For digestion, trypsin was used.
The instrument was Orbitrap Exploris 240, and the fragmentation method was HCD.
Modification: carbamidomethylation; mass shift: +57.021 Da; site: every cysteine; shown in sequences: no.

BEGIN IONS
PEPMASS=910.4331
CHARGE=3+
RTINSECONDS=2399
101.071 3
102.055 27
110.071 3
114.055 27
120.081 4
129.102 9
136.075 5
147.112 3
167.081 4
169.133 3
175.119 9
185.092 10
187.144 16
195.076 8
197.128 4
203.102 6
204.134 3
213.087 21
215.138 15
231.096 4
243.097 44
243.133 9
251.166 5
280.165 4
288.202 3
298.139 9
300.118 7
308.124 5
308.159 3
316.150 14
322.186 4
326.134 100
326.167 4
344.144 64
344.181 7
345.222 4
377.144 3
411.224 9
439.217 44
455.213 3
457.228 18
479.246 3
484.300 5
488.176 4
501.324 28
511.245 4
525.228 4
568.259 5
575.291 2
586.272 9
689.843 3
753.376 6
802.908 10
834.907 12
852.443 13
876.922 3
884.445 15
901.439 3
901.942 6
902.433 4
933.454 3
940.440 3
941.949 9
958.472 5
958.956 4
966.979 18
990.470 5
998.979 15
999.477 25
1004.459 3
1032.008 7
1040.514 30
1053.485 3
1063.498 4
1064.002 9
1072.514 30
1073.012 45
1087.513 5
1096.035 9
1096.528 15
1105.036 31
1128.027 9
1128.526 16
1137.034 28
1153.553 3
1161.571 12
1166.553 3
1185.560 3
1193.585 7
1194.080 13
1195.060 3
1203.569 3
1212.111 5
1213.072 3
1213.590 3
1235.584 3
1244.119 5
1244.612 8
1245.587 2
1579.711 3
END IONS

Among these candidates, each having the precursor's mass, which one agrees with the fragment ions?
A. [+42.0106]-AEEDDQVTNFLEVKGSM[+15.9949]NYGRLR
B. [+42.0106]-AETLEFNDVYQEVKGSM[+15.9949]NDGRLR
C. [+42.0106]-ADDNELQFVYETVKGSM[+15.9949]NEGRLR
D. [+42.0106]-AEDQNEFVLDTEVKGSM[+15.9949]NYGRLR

(B)
The number of matched b and y ions is 7 for A, 20 for B, 6 for C and 7 for D.

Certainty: 99%
Peak identities: 101.071 (immonium Q) | 102.055 (immonium E) | 114.055 (b1) | 120.081 (immonium F) | 136.075 (immonium Y) | 175.119 (y1) | 187.144 (int(TL-CO)) | 197.128 (int(TL-H2O)) | 203.102 (int(ET-CO)) | 213.087 (int(ET-H2O)) | 215.138 (int(TL)) | 231.096 (int(ET)) | 243.097 (b2) | 243.133 (int(LE)) | 251.166 (y4++) | 288.202 (y2) | 316.150 (a3) | 326.134 (b3-H2O) | 344.144 (b3) | 344.181 (int(ETL)) | 377.144 (int(FND)) | 439.217 (y7++) | 457.228 (b4) | 479.246 (y9-CH4SO++) | 484.300 (y4-NH3) | 501.324 (y4) | 511.245 (y9++) | 568.259 (b5-H2O) | 575.291 (y10++) | 586.272 (b5) | 753.376 (y13++) | 802.908 (y14-CH4SO++) | 834.907 (y14++) | 852.443 (y15-CH4SO++) | 884.445 (y15++) | 933.454 (y16-NH3++) | 941.949 (y16++) | 966.979 (y17-CH4SO++) | 990.470 (y17-NH3++) | 998.979 (y17++) | 999.477 (y17++ isotope) | 1004.459 (y9-NH3) | 1040.514 (y18-CH4SO++) | 1063.498 (y18-H2O++) | 1064.002 (y18-NH3++) | 1072.514 (y18++) | 1073.012 (y18++ isotope) | 1105.036 (y19-CH4SO++) | 1128.027 (y19-H2O++) | 1128.526 (y19-NH3++) | 1137.034 (y19++) | 1161.571 (y20-CH4SO++) | 1193.585 (y20++) | 1194.080 (y20++ isotope) | 1235.584 (y21-NH3++)